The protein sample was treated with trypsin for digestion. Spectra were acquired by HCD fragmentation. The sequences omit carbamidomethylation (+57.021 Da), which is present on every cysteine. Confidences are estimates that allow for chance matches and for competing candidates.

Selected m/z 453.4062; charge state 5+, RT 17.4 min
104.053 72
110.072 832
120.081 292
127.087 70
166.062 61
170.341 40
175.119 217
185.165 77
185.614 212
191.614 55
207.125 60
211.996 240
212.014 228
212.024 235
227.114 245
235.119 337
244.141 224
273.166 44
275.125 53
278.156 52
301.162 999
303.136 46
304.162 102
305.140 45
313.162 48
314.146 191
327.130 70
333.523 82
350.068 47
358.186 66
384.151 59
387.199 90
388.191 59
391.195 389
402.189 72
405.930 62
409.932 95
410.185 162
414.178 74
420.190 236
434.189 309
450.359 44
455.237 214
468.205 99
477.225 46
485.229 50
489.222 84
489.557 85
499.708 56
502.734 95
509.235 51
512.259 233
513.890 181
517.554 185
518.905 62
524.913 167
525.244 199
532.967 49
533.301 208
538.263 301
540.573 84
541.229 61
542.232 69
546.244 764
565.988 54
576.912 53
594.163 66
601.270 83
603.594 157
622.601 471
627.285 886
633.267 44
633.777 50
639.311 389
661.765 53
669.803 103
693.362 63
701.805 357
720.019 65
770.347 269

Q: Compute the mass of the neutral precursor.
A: By the relation M = (m/z − 1.00728) × 5, M is 2261.995 Da.

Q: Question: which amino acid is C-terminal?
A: It is arginine (R).

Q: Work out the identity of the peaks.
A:
b3	301.162
b7	627.285
imm H	110.072
y13+++	546.244
y16+++	622.601
y3	391.195
y5	639.311
y11++	701.805
int. PH	235.119
y4	538.263
imm F	120.081
y6	770.347
b2-NH3	227.114
b6	512.259
b2	244.141
y1	175.119
b5	455.237
b7++	314.146
y12+++	513.890
y15+++	603.594
y11-CH4SO++	669.803
y2	304.162
y11+++	468.205
y8++	502.734
imm M	104.053
int. PGGD	327.130
b15+++	542.232
int. PH-CO	207.125
int. HH	275.125
b7-H2O++	305.140
y10++	633.267
a3	273.166

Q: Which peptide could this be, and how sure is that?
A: SRGPGGDPHHM[+15.9949]NPHMTFSER (secure, 98%)

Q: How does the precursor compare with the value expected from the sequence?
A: The m/z should be 453.4034 in theory, so the error is +6.1 ppm.

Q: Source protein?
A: Transcription factor 20 (TCF20, Q9UGU0), residues 1023 to 1042.

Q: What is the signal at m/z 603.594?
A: m/z 603.594 is labelled y15+++, which refers to the last 15 residues (GDPHHMNPHMTFSER), charge 3+.